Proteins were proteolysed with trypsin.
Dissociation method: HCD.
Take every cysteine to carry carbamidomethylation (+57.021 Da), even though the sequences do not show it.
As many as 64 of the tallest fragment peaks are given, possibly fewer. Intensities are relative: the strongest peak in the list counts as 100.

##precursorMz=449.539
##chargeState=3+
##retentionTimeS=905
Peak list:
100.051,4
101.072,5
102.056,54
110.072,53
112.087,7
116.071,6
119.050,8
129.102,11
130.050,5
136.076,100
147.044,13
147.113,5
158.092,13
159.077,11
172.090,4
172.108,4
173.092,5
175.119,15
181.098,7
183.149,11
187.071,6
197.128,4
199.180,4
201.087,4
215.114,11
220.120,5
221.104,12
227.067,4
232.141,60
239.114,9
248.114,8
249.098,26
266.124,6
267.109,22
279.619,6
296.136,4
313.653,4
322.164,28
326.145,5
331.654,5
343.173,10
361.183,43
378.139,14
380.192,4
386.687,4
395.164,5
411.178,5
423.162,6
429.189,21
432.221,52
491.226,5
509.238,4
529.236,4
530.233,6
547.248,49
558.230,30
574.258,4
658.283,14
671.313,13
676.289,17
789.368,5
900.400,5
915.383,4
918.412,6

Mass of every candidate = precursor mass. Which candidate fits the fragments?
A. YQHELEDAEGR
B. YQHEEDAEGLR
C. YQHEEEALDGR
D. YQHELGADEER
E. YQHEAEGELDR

Best fit: A

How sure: confident
Marked peaks: 101.072 -> imm(Q), 102.056 -> imm(E), 110.072 -> imm(H), 112.087 -> imm(R-NH3), 136.076 -> imm(Y), 158.092 -> y1-NH3, 159.077 -> int DA-CO, 172.090 -> y3-H2O 2+, 173.092 -> int AE-CO, 175.119 -> y1, 181.098 -> y3 2+, 187.071 -> int DA, 201.087 -> int AE, 215.114 -> y2-NH3, 232.141 -> y2, 239.114 -> int HE-CO, 249.098 -> int HE-H2O, 266.124 -> int QH, 267.109 -> int HE, 279.619 -> b4 2+, 343.173 -> y3-H2O, 361.183 -> y3, 380.192 -> int HEL, 395.164 -> int QHE, 411.178 -> b3-H2O, 429.189 -> b3, 432.221 -> y4, 509.238 -> int HELE, 529.236 -> y5-H2O, 530.233 -> a4, 547.248 -> y5, 558.230 -> b4, 658.283 -> y6-H2O, 671.313 -> b5, 676.289 -> y6, 789.368 -> y7, 900.400 -> y8-H2O, 915.383 -> b7, 918.412 -> y8